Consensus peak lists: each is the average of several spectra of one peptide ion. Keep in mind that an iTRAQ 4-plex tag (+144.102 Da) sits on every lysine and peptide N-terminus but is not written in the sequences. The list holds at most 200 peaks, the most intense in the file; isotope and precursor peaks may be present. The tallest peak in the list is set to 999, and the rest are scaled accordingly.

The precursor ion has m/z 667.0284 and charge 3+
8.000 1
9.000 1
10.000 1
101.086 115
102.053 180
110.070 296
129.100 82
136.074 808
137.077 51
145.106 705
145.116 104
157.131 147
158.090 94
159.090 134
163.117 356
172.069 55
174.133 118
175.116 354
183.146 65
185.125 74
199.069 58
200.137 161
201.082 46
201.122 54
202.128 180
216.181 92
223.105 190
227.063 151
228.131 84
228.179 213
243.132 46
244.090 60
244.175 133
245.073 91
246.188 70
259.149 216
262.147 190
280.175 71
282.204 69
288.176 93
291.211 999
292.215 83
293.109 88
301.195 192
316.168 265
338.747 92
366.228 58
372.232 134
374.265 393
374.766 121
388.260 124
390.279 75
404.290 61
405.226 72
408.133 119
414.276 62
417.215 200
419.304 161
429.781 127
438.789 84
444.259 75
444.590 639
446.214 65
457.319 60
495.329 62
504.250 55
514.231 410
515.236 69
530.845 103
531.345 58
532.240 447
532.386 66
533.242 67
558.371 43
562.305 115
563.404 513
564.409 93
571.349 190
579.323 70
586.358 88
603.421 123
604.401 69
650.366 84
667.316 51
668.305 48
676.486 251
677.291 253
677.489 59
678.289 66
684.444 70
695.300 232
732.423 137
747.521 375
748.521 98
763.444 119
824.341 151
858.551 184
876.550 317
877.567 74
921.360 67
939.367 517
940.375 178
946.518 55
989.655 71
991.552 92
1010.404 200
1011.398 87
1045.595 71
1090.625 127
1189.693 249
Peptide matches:
1. GNESYEDAIEALKK (confidence 99%)
Monoisotopic mass: 1998.0635 Da; Explained intensity: 59%; Protein: Beta carbonic anhydrase 2, chloroplastic (BCA2, P42737); Taxon: Arabidopsis thaliana; Order taken from the database: E3-S4
Annotation: imm. E = 102.053 | imm. Y = 136.074 | imm. Y isotope = 137.077 | cleaved tag = 145.106 | int(AI-CO) = 157.131 | a1 = 174.133 | int(AI) = 185.125 | int(EA) = 201.082 | b1 = 202.128 | int(ED-H2O) = 227.063 | int(IE) = 243.132 | int(NE) = 244.090 | int(ED) = 245.073 | y2 2+ = 282.204 | a2 = 288.176 | y1 = 291.211 | y1 isotope = 292.215 | int(YE) = 293.109 | b2 = 316.168 | y3 2+ = 338.747 | y4 2+ = 374.265 | y4 2+ isotope = 374.766 | int(YED) = 408.133 | a3 = 417.215 | y5-H2O 2+ = 429.781 | y5 2+ = 438.789 | int(ALK) = 457.319 | y6 2+ = 495.329 | a4 = 504.250 | b4-H2O = 514.231 | b4-H2O isotope = 515.236 | y7 2+ = 530.845 | y7 2+ isotope = 531.345 | b4 = 532.240 | b4 isotope = 533.242 | y2 = 563.404 | y2 isotope = 564.409 | int(EALK) = 586.358 | a5 = 667.316 | y3 = 676.486 | b5-H2O = 677.291 | y3 isotope = 677.489 | b5-H2O isotope = 678.289 | b5 = 695.300 | y4 = 747.521 | y4 isotope = 748.521 | b6 = 824.341 | y5-H2O = 858.551 | b7-H2O = 921.360 | b7 = 939.367 | b7 isotope = 940.375 | y6 = 989.655 | b8 = 1010.404 | b8 isotope = 1011.398

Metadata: Derived from Arabidopsis thaliana. Fragmentation mode: HCD.